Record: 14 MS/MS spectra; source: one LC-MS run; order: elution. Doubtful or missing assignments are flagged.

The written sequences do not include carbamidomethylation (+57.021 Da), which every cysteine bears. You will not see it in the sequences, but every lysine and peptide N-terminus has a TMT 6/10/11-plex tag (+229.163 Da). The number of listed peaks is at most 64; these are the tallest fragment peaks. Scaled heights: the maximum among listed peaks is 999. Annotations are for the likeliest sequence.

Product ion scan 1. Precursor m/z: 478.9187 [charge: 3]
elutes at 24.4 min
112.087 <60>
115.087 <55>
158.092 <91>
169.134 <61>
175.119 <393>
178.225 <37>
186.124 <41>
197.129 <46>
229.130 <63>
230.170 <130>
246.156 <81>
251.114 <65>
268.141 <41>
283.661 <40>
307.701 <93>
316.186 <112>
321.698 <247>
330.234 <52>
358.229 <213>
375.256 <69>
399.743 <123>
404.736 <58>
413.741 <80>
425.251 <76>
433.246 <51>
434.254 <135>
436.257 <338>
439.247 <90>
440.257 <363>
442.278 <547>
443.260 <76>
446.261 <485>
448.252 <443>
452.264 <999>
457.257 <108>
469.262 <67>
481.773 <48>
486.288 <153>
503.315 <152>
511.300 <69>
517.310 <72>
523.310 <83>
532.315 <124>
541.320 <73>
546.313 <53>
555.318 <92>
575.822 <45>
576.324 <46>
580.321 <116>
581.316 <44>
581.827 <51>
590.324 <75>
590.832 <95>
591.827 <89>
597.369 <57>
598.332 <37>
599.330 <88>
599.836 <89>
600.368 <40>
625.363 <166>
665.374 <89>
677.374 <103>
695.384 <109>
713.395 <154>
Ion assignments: 175.12: y1 +R; 246.16: y2 +A; 442.28: y4 +PV; 358.23: b1 +Q; 486.29: b2 +Q; 321.70: b3++ +R; 413.74: b5++ +PS; 158.09: y1-NH3; 229.13: y2-NH3; 425.25: y4-NH3; 511.30: y5-H3PO4; 598.33: y6-H3PO4; 695.38: y7-H3PO4; 469.26: b2-NH3; 625.36: b3-NH3; 404.74: b5-H2O++; 448.25: b6-H3PO4++; 546.31: b8-H3PO4++; 581.83: b9-H3PO4++; 330.23: a1; 446.26: precursor-H3PO4+++; 169.13: internal-PV-CO; 197.13: internal-PV; 112.09: immonium R-NH3; 230.17: whole tag
Proposed peptide: QQRPSS[Phospho]PVAR (confidence 95%)
From protein: E3 ubiquitin-protein ligase RNF6 (Rnf6, Q9DBU5)
Stretches of unproven order: P4-S5, P7-V8

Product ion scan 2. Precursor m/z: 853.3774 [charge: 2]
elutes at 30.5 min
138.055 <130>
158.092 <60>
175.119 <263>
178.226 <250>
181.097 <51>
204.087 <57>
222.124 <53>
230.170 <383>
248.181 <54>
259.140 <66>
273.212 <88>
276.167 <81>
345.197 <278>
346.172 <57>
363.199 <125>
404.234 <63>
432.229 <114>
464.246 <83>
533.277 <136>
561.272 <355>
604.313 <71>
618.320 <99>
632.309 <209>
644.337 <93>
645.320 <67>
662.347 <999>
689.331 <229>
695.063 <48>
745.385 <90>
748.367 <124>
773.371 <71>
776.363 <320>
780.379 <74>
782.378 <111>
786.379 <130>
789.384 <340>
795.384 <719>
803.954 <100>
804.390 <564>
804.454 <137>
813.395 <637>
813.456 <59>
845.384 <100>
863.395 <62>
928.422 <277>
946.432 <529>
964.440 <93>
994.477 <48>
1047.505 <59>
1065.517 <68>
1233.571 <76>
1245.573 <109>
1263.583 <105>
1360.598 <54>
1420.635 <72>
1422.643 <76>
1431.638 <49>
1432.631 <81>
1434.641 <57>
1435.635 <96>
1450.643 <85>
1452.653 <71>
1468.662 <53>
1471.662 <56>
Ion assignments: 175.12: y1 +R; 276.17: y2 +T; 363.20: y3 +S; 464.25: y4 +T; 662.35: y6 +PT; 345.20: b1 +D; 432.23: b2 +S; 561.27: b3 +E; 632.31: b4 +A; 689.33: b5 +G; 776.36: b6 +S; 863.40: b7 +S; 158.09: y1-NH3; 259.14: y2-NH3; 346.17: y3-NH3; 644.34: y6-H2O; 645.32: y6-NH3; 745.39: y7-H3PO4; 1047.51: y11-H3PO4; 1263.58: y13-H3PO4; 845.38: b7-H2O; 946.43: b8-H3PO4; 1245.57: b11-H3PO4; 404.23: a2; 533.28: a3; 604.31: a4; 748.37: a6; 804.39: precursor-H3PO4++; 230.17: whole tag
Proposed peptide: DSEAGSST[Phospho]PTTSTR (confidence 95%)
From protein: SWI/SNF-related matrix-associated actin-dependent regulator of chromatin subfamily A member 4 (Smarca4, Q3TKT4)
Stretches of unproven order: P9-T10

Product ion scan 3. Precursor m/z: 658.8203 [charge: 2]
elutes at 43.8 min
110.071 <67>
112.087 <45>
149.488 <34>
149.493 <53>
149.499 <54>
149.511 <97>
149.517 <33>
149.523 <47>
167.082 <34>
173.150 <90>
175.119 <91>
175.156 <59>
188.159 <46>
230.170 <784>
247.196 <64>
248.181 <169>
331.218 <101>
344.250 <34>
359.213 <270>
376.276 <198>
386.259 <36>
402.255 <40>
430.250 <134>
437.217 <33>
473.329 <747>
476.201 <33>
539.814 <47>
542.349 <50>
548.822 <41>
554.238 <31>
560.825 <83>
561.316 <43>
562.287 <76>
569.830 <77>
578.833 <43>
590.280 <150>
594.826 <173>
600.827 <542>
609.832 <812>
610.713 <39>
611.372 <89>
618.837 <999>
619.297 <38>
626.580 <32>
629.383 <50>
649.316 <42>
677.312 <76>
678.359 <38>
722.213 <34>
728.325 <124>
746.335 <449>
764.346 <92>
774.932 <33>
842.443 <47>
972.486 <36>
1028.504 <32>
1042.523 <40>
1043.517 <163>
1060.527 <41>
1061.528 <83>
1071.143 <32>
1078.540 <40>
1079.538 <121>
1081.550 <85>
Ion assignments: 376.28: y1 +K; 473.33: y2 +P; 359.21: b1 +E; 430.25: b2 +A; 590.28: b3 +C; 677.31: b4 +S; 542.35: y3-H3PO4; 629.38: y4-H3PO4; 746.34: b5-H3PO4; 331.22: a1; 402.26: a2; 562.29: a3; 649.32: a4; 609.83: precursor-H3PO4++; 230.17: whole tag
Proposed peptide: EACSS[Phospho]PK (confidence 99%)
From protein: Replication factor C subunit 1 (Rfc1, P35601)
Stretches of unproven order: none

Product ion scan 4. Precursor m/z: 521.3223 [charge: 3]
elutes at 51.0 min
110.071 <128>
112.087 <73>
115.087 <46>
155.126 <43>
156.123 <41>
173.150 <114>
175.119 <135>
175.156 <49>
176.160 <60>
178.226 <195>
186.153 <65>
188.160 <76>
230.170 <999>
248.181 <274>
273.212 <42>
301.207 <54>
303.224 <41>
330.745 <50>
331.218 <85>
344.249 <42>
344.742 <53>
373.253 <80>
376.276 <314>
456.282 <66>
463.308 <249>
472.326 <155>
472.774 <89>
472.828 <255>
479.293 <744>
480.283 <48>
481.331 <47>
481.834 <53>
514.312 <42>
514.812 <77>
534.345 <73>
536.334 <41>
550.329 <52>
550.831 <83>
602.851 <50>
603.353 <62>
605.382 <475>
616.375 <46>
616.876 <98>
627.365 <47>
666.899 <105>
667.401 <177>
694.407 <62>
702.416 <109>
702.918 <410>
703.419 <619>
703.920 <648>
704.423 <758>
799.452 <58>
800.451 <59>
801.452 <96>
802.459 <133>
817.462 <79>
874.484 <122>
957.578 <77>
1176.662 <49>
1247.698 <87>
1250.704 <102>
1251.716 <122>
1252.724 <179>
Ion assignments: 376.28: y1 +K; 463.31: y2 +S; 534.35: y3 +A; 605.38: y4 +A; 817.46: y6 +PD; 874.48: y7 +G; 616.38: y8++ +K; 331.22: b1 +T; 344.74: b2++ +K; 373.25: b3++ +G; 957.58: b5 +PD; 479.29: b5++; 514.81: b6++ +A; 550.33: b7++ +A; 799.45: y6-H2O; 303.22: a1; 627.37: internal-KGPD; 230.17: whole tag; 800.45: y6-H2O 13C
Proposed peptide: TKGPDAASK (confidence 99%)
From protein: 26S proteasome regulatory subunit 4 (Psmc1, P62192)
Stretches of unproven order: P4-D5

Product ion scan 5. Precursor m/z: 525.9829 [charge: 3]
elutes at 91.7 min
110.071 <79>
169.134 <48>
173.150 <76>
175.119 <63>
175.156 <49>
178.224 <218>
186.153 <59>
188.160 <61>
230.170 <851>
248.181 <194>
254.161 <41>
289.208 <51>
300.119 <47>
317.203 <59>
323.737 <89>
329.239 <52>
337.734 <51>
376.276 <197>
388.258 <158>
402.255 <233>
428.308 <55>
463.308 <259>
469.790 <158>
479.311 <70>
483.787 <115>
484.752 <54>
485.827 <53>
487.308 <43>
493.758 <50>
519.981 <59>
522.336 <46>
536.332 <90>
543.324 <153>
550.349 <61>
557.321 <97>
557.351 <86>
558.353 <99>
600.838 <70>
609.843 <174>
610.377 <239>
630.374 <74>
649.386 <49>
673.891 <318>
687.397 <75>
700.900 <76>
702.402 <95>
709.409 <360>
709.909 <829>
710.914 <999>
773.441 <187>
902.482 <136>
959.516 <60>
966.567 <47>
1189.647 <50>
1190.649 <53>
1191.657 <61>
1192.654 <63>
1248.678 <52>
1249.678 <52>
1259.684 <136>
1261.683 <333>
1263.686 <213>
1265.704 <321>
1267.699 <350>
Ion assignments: 376.28: y1 +K; 463.31: y2 +S; 610.38: y3 +F; 773.44: y4 +Y; 902.48: y5 +E; 630.37: y6++ +K; 317.20: b1 +S; 337.73: b2++ +K; 402.26: b3++ +E; 966.57: b4 +Y; 483.79: b4++; 557.32: b5++ +F; 600.84: b6++ +S; 289.21: a1; 519.98: precursor-H2O+++; 230.17: whole tag
Proposed peptide: SKEYFSK (confidence 99%)
Stretches of unproven order: none

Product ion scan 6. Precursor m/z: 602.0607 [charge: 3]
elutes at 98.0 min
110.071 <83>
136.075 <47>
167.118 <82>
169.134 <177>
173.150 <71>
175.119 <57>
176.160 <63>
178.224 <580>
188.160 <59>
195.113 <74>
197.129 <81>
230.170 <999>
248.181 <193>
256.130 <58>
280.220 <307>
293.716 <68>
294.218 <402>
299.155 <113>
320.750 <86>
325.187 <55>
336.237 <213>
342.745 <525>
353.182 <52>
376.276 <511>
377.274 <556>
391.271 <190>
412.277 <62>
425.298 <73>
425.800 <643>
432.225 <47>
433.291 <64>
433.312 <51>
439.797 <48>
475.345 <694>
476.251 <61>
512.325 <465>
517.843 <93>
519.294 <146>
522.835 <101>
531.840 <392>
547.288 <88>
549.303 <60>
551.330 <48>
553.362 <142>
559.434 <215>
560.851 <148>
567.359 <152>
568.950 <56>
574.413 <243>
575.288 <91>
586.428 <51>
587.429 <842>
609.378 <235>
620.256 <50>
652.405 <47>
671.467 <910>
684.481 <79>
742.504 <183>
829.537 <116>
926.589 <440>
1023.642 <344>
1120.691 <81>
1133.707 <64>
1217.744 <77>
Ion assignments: 376.28: y1 +K; 475.35: y2 +V; 574.41: y3 +V; 671.47: y4 +P; 336.24: y4++; 742.50: y5 +A; 829.54: y6 +S; 926.59: y7 +P; 1023.64: y8 +P; 512.33: y8++; 1120.69: y9 +P; 560.85: y9++; 1217.74: y10 +P; 609.38: y10++; 587.43: b1 +K; 294.22: b1++; 684.48: b2 +P; 342.75: b2++; 391.27: b3++ +P; 439.80: b4++ +P; 531.84: b6++ +PS; 1133.71: b7 +A; 567.36: b7++; 522.84: b6-H2O++; 559.43: a1; 167.12: internal-PP-CO; 169.13: internal-PV-CO; 195.11: internal-PP; 197.13: internal-PV; 256.13: internal-PSA; 353.18: internal-PPSA; 476.25: internal-PPPPS; 547.29: internal-PPPPSA; 549.30: internal-PPSAPV; 230.17: whole tag
Proposed peptide: KPPPPSAPVVK (confidence 99%)
From protein: SH3 domain-containing kinase-binding protein 1 (Sh3kbp1, Q8R550)
Stretches of unproven order: none

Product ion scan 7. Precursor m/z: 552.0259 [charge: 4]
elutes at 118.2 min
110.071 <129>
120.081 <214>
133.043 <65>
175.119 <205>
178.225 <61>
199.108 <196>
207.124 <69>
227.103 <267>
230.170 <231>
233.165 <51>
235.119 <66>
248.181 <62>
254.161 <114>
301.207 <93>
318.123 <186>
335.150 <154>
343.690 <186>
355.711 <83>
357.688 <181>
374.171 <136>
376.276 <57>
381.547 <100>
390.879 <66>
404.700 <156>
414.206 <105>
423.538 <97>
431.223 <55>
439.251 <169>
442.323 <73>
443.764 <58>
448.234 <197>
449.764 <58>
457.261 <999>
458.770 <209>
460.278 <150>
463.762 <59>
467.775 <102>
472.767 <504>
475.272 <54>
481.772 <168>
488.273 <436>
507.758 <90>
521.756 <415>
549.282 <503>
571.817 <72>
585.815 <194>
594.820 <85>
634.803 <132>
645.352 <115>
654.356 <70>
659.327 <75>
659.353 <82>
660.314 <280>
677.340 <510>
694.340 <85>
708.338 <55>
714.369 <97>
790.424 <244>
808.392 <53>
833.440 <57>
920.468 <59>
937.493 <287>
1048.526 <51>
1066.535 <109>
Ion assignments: 175.12: y1 +R; 335.15: y2 +C; 448.23: y3 +L; 549.28: y4 +T; 677.34: y5 +Q; 790.42: y6 +L; 937.49: y7 +F; 1066.54: y8 +E; 301.21: b1 +A; 808.39: b5; 404.70: b5++; 521.76: b7++ +PH; 634.80: b9++ +PE; 423.54: b9+++; 708.34: b10++ +F; 318.12: y2-NH3; 659.33: y5-H2O; 660.31: y5-NH3; 920.47: y7-NH3; 1048.53: y8-H2O; 457.26: b3-H3PO4; 355.71: b5-H3PO4++; 472.77: b7-H3PO4++; 585.82: b9-H3PO4++; 659.35: b10-H3PO4++; 199.11: internal-PE-CO; 207.12: internal-PH-CO; 227.10: internal-PE; 235.12: internal-PH; 254.16: internal-PR; 374.17: internal-PEF; 488.27: internal-PRPH; 714.37: internal-PRPHPE; 110.07: immonium H; 120.08: immonium F; 133.04: immonium C(cam); 230.17: whole tag
Proposed peptide: ASS[Phospho]PRPHPEFLQTLCR (confidence 80%); else AS[Phospho]SPRPHPEFLQTLCR (confidence 20%)
Localization is not certain.
From protein: Integrator complex assembly factor BRAT1 (Brat1, Q8C3R1)

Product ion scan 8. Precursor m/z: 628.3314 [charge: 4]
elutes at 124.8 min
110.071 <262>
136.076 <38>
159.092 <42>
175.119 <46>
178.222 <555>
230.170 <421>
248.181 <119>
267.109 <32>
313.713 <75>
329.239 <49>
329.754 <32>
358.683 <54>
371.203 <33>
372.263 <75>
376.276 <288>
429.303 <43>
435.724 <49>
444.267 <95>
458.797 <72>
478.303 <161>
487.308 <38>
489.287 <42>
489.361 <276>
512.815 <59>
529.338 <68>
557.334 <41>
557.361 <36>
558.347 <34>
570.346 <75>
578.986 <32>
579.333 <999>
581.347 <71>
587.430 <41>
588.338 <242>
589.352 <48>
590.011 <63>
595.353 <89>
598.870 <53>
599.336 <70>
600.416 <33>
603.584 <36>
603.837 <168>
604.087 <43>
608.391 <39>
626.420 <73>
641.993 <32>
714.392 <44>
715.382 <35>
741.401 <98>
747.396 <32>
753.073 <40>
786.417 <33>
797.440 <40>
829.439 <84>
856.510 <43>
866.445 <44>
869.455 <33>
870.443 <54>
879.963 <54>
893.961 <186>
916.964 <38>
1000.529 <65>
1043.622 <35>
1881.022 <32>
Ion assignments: 376.28: y1 +K; 489.36: y2 +L; 626.42: y3 +H; 313.71: y3++; 856.51: y5 +TE; 329.24: b1 +V; 444.27: b2 +D; 741.40: b5-H3PO4; 870.44: b6-H3PO4; 714.39: b9-H3PO4++; 829.44: b11-H3PO4++; 893.96: b12-H3PO4++; 603.84: precursor-H3PO4++++; 558.35: internal-EAK; 110.07: immonium H; 230.17: whole tag; 604.09: precursor-H3PO4++++ 13C
Proposed peptide: VDLS[Phospho]DEEAKETEHLK (confidence 99%)
From protein: DNA polymerase delta subunit 3 (Pold3, Q9EQ28)
Stretches of unproven order: L3-E10, T11-E12

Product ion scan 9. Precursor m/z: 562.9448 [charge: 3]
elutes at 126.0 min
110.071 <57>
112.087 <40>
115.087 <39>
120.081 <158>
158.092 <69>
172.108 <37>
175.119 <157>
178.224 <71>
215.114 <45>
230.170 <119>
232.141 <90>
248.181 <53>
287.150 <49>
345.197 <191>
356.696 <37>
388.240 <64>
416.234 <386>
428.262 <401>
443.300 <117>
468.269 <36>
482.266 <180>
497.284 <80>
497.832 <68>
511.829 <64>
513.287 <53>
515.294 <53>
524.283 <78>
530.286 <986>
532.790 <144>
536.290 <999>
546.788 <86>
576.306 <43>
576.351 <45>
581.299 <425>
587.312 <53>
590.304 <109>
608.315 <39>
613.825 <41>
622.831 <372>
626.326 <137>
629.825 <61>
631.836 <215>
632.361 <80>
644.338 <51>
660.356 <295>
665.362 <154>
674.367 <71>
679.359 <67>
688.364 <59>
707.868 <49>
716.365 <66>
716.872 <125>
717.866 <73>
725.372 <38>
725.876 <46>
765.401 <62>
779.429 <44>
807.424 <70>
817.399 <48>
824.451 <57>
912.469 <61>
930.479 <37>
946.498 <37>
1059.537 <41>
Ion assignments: 175.12: y1 +R; 232.14: y2 +G; 428.26: y4 +PV; 345.20: b1 +D; 416.23: b2 +A; 513.29: b3 +P; 660.36: b4 +F; 807.42: b5 +F; 482.27: b6++ +R; 546.79: b7++ +E; 158.09: y1-NH3; 215.11: y2-NH3; 497.28: y5-H3PO4; 626.33: y6-H3PO4; 587.31: y10-H3PO4++; 622.83: y11-H3PO4++; 946.50: b6-NH3; 581.30: b8-H3PO4++; 629.83: b9-H3PO4++; 679.36: b10-H3PO4++; 707.87: b11-H3PO4++; 388.24: a2; 632.36: a4; 779.43: a5; 530.29: precursor-H3PO4+++; 112.09: immonium R-NH3; 120.08: immonium F; 230.17: whole tag
Proposed peptide: DAPFFRES[Phospho]PVGR (confidence 99%)
From protein: Periphilin-1 (Pphln1, Q8K2H1)
Stretches of unproven order: P9-V10

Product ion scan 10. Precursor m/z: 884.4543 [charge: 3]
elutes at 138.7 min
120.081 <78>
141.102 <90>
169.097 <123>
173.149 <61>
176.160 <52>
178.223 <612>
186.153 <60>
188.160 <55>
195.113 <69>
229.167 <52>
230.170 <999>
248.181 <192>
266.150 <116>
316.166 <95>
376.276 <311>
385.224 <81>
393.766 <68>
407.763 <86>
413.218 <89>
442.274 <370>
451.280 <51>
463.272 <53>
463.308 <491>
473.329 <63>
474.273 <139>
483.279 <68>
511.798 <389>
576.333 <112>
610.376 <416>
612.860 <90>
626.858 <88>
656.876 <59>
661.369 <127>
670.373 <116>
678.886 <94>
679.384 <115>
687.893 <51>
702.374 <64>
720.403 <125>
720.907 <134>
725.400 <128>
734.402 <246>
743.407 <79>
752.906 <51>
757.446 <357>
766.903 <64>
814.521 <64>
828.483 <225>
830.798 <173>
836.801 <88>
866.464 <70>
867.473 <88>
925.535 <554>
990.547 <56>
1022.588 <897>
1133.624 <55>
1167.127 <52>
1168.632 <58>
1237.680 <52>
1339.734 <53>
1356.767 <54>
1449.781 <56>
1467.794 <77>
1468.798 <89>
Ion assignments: 376.28: y1 +K; 463.31: y2 +S; 610.38: y3 +F; 757.45: y4 +F; 828.48: y5 +A; 925.54: y6 +P; 463.27: y6++; 1022.59: y7 +P; 511.80: y7++; 1237.68: y9 +SQ; 1133.62: y8-NH3; 814.52: b4-CH4SO; 474.27: b5-H3PO4++; 702.37: b10-H3PO4++; 141.10: internal-PA-CO; 169.10: internal-PA; 195.11: internal-PP; 266.15: internal-PPA; 316.17: internal-PAF; 413.22: internal-PPAF; 120.08: immonium F; 230.17: whole tag
Proposed peptide: M[Oxidation]GSKS[Phospho]PGNTSQPPAFFSK (confidence 80%); else M[Oxidation]GS[Phospho]KSPGNTSQPPAFFSK (confidence 15%)
Localization is not certain.
From protein: Nuclear receptor corepressor 2 (Ncor2, Q9WU42)

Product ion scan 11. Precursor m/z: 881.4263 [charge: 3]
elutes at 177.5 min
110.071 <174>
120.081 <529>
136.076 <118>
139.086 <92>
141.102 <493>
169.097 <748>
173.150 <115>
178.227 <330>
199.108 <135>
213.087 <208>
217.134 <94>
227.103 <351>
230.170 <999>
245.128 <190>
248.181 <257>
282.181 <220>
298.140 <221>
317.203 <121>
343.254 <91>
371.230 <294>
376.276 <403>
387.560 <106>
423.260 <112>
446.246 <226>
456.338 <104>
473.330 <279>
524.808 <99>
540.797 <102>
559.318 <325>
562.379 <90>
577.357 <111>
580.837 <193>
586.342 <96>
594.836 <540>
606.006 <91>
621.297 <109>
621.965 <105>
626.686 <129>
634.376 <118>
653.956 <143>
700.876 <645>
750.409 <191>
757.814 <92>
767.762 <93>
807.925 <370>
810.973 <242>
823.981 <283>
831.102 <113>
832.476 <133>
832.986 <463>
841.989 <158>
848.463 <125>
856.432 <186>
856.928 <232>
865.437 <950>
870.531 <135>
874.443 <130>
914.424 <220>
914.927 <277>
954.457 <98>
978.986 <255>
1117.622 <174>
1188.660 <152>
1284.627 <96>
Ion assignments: 371.23: y4; 446.25: b2 +TD; 524.81: b6++; 914.42: b13++; 1117.62: b7-H3PO4; 559.32: b7-H3PO4++; 1188.66: b8-H3PO4; 594.84: b8-H3PO4++; 700.88: b10-H3PO4++; 750.41: b11-H3PO4++; 807.93: b12-H3PO4++; 865.44: b13-H3PO4++; 282.18: internal-PAL; 298.14: internal-PEA; 120.08: immonium F; 230.17: whole tag; 914.93: b13++ 13C
Proposed peptide: TDKSSAS[Phospho]APDVDDPEAFPALA (confidence 75%); else TDKSS[Phospho]ASAPDVDDPEAFPALA (confidence 10%); else TDKS[Phospho]SASAPDVDDPEAFPALA (confidence 5%)
Localization is not certain.
From protein: SERPINE1 mRNA-binding protein 1 (Serbp1, Q9CY58)

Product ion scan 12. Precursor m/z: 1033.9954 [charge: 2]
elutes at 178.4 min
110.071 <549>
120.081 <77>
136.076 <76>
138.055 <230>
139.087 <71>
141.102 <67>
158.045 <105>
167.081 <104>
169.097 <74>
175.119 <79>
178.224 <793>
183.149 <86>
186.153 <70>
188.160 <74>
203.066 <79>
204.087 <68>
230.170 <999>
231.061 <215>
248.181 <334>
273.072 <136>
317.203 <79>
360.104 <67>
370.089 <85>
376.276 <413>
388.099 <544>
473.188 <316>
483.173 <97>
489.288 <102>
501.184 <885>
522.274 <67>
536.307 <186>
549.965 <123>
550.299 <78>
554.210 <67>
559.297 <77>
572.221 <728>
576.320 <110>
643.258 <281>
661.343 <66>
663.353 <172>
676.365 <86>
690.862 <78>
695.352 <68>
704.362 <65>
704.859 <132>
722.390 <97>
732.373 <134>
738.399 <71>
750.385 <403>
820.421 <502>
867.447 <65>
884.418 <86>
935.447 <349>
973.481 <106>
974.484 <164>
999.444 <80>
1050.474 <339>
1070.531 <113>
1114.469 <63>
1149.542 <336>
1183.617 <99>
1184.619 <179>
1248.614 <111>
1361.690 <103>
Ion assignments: 317.20: b1 +S; 489.29: b3 +AT; 576.32: b4 +S; 663.35: b5 +S; 750.39: b6 +S; 732.37: b6-H2O; 973.48: b9-H2O; 1070.53: b10-H2O; 1183.62: b11-H2O; 704.36: b13-H3PO4++; 722.39: a6; 110.07: immonium H; 230.17: whole tag
Proposed peptide: SATSSSPGSPLHS[Phospho]LETSL (confidence 65%); else SATSSSPGS[Phospho]PIHSLETSL (confidence 20%)

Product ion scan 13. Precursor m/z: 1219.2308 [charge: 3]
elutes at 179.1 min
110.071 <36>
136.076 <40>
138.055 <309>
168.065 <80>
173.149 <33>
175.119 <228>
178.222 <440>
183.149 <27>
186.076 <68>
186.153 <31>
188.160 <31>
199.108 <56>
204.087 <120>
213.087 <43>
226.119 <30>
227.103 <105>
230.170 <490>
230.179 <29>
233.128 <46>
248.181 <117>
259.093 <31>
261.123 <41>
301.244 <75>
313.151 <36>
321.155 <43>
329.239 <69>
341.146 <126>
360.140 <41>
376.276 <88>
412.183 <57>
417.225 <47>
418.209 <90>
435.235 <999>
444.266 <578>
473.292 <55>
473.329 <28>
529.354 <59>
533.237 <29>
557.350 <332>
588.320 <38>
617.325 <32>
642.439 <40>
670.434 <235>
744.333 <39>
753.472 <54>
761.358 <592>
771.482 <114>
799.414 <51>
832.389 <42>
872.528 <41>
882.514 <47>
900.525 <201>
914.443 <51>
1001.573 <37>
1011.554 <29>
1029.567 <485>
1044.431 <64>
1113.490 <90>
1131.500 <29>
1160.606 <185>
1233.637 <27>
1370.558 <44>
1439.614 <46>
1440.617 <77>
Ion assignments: 175.12: y1 +R; 435.24: y3 +PY; 761.36: y6 +PND; 1233.64: y8 +KD; 617.33: y8++; 329.24: b1 +V; 444.27: b2 +D; 557.35: b3 +I; 670.43: b4 +I; 771.48: b5 +T; 900.53: b6 +E; 1029.57: b7 +E; 1160.61: b8 +M; 321.16: y2-NH3; 417.23: y3-H2O; 418.21: y3-NH3; 533.24: y4-NH3; 744.33: y6-NH3; 753.47: b5-H2O; 882.51: b6-H2O; 1011.55: b7-H2O; 301.24: a1; 529.35: a3; 642.44: a4; 872.53: a6; 1001.57: a7; 199.11: internal-PE-CO; 213.09: internal-DP; 227.10: internal-PE; 233.13: internal-PY-CO; 259.09: internal-EE; 261.12: internal-PY; 341.15: internal-PEN; 360.14: internal-TEE; 412.18: internal-PENA; 473.29: internal-DK; 588.32: internal-DDK; 136.08: immonium Y; 230.17: whole tag
Proposed peptide: VDIITEEMPENALPS[Phospho]DEDDKDPNDPYR (confidence 90%)
From protein: AP-3 complex subunit delta-1 (Ap3d1, O54774)
Stretches of unproven order: P9-D19, K20-D21, P22-D24, P25-Y26

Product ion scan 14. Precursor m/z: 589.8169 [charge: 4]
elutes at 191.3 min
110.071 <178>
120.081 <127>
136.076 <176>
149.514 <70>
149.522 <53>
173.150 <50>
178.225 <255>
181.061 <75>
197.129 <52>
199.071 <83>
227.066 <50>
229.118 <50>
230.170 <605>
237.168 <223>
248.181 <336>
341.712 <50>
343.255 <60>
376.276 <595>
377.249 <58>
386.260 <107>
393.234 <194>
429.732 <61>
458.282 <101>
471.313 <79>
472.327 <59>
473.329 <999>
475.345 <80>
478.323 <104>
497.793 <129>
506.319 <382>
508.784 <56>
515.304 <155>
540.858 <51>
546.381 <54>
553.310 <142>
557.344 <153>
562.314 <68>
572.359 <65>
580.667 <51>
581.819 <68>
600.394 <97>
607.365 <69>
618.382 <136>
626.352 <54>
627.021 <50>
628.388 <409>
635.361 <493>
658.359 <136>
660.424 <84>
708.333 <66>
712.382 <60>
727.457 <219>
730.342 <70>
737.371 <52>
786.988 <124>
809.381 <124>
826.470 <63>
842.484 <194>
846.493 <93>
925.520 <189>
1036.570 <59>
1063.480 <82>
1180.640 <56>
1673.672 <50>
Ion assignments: 376.28: y1 +K; 473.33: y2 +P; 237.17: y2++; 343.26: b1 +L; 458.28: b2 +D; 515.30: b3 +G; 628.39: b4 +L; 727.46: b5 +V; 842.48: b6 +D; 393.23: y5-NH3++; 925.52: b7-H3PO4; 1180.64: b10-H3PO4; 600.39: a4; 136.08: immonium Y; 230.17: whole tag
Proposed peptide: LDGLVDT[Phospho]PTGYIESLPK (confidence 80%); else LDGLVDTPTGYIES[Phospho]LPK (confidence 10%); else LDGLVDTPT[Phospho]GYIESLPK (confidence 5%)
Localization is not certain.
From protein: Nucleosome assembly protein 1-like 1 (Nap1l1, P28656)

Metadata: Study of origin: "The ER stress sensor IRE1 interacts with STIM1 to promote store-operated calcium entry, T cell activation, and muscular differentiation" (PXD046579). Species sampled: Mus musculus. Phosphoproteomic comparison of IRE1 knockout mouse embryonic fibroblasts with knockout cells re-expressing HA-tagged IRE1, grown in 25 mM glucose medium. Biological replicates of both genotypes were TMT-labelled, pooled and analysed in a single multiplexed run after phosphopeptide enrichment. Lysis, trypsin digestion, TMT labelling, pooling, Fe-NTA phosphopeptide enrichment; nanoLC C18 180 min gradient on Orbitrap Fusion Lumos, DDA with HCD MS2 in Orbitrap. Sample details: strain: mouse embryonic fibroblasts; material: cells; medium: 25 mM glucose medium; extract: Fe-NTA phosphopeptide enrichment; mixed genotypes: IRE1 knockout and IRE1 knockout with IRE1-HA re-expression. Proteolysis was carried out with trypsin. Precursors were fragmented using HCD; instrument: Orbitrap Fusion Lumos.